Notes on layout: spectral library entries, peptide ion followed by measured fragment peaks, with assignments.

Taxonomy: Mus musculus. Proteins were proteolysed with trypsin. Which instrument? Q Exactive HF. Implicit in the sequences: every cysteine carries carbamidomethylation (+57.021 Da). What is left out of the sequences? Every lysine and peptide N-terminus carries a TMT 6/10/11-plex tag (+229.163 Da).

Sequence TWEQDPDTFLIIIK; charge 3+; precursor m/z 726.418
102.056	6	imm E
103.055	4	?
110.072	4	?
120.081	76	imm F
185.092	7	internal DP-CO
199.181	13	internal LI-CO
213.087	19	internal DP
217.082	4	internal DT
227.176	6	internal LI
230.171	35	whole tag
233.165	4	?
286.140	4	?
296.125	39	internal PDT-H2O
314.135	15	internal PDT
331.218	12	b1
376.276	73	y1
411.152	6	?
440.237	5	?
489.361	71	y2
505.296	6	?
517.298	11	b2
601.780	5	?
602.445	52	y3
646.341	22	b3
715.529	23	y4
728.415	5	?
746.406	4	a4
747.424	7	?
774.400	19	b4
828.613	5	y5
871.418	6	b5-H2O
872.406	5	b5-NH3
876.469	16	?
889.427	100	b5
989.553	5	?
1071.554	8	?
1101.508	12	b7
1184.542	20	b8-H2O
1202.556	7	b8
1349.624	4	b9
Confidence in the match: confident

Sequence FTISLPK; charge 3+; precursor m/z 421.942
120.081	11	imm F
173.129	4	?
173.150	2	?
175.157	2	?
176.160	3	?
186.153	3	?
188.160	2	?
214.568	2	?
229.167	2	?
230.171	62	whole tag
237.168	35	y2(2+)
239.155	3	?
248.181	2	?
318.213	3	?
331.218	2	?
349.244	12	a1
375.273	3	?
376.276	82	y1
377.239	36	b1
386.262	2	?
434.261	11	?
434.297	3	?
450.292	11	a2
460.276	9	b2-H2O
472.327	4	?
473.329	100	y2
477.285	2	?
478.287	73	b2
519.351	3	?
524.309	2	?
547.344	5	?
563.376	11	a3
573.361	6	b3-H2O
590.383	2	?
591.371	29	b3
634.415	3	?
648.391	2	?
650.409	9	a4
660.393	45	b4-H2O
678.404	30	b4
Confidence in the match: confident

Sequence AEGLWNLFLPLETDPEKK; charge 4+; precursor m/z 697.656
120.081	44	imm F
159.092	33	imm W
183.149	30	internal LP-CO
200.140	9	?
211.145	18	internal LP
230.170	32	whole tag
232.141	48	?
284.104	12	?
301.130	13	internal WN
347.168	13	?
376.276	15	y1
388.232	8	?
414.745	8	?
430.250	10	b2
464.271	21	?
479.817	10	?
480.319	100	y4(2+)
487.272	22	b3
547.248	13	?
572.361	19	a4
588.357	10	y6(2+)
600.356	80	b4
652.878	14	y7(2+)
660.333	14	?
674.409	21	?
709.419	11	y8(2+)
757.445	17	?
757.946	40	y9(2+)
771.421	10	?
775.458	14	?
786.436	32	b5
801.505	12	?
802.506	23	?
804.515	11	?
846.494	10	?
900.479	83	b6
959.630	24	y4
960.534	19	?
1013.564	22	b7
1018.493	8	?
Confidence in the match: confident